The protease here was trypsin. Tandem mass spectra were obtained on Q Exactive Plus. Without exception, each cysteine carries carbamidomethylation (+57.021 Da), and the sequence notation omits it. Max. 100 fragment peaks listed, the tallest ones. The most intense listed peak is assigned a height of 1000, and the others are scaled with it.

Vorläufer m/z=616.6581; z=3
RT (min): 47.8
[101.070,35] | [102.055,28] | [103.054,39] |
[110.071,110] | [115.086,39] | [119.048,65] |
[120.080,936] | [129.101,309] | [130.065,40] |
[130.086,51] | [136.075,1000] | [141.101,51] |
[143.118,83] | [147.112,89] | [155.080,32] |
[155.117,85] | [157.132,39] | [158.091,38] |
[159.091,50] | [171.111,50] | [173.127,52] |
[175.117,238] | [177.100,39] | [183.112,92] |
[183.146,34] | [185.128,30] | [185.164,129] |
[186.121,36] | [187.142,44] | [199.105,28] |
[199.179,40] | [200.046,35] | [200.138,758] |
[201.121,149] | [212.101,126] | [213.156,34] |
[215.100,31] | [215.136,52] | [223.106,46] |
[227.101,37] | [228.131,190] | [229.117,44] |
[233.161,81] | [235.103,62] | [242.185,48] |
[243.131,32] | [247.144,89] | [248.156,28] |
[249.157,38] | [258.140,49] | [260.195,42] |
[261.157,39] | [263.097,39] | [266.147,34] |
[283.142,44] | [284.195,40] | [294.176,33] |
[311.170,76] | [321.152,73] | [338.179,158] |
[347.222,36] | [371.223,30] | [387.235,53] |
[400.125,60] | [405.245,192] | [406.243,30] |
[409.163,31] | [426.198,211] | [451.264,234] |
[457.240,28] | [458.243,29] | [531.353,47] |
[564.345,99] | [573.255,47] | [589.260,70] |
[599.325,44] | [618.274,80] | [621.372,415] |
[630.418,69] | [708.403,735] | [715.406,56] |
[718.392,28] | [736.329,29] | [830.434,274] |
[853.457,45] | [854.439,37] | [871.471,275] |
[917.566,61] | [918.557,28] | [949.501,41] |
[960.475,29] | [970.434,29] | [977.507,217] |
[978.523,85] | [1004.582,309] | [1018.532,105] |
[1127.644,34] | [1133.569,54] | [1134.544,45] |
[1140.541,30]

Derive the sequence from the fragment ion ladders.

Precursor: m/z 616.6581; charge: 3+; neutral mass: 1846.952 Da.

y series, reading in from the C-terminus, initial value water plus a proton (19.018):
y1 175.117: +156.099 = R
y2 338.179: +163.062 = Y
y3 451.264: +113.085 = L/I
y4 564.345: +113.081 = L/I
y5 621.372: +57.027 = G
y6 708.403: +87.031 = S
y7 871.471: +163.068 = Y
y8 1018.532: +147.061 = F
y9 1133.569: +115.037 = D
How far from the last y ion to MH+? 714.39 = a stretch that the mass alone does not identify

The b series goes from the N-terminus, and its starting value is a proton (1.007):
b2 242.185: +241.178 = a gap that fits K + L/I (order open)
b3 405.245: +163.060 = Y
b 715.406: +310.161 = a stretch that the mass alone does not identify
b 830.434: +115.028 = D
b 977.507: +147.073 = F

Result: [gap 241.178]Y[gap 310.161]DFYSGLLYR, incomplete where a mass is shown. Any L could be I.

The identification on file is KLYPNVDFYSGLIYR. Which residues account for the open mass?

241.178: KL, 241.179 by calculation
310.161: PNV, 310.164 by calculation
The peptide's calculated mass is 1846.962 Da.

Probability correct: 99%
Interpreted peaks:
120.080 imm. F
136.075 imm. Y
143.118 internal GL-28
158.091 y1-17
171.111 internal GL
175.117 y1
212.101 internal PN
215.100 internal VD
242.185 b2
284.195 internal GLI
311.170 internal PNV
321.152 y2-17
338.179 y2
387.235 b3-18
405.245 b3
426.198 internal PNVD
451.264 y3
564.345 y4
599.325 b5-17
621.372 y5
708.403 y6
715.406 b6
736.329 internal PNVDFY
830.434 b7
853.457 y7-18
854.439 y7-17
871.471 y7
960.475 b8-17
977.507 b8
1018.532 y8
1133.569 y9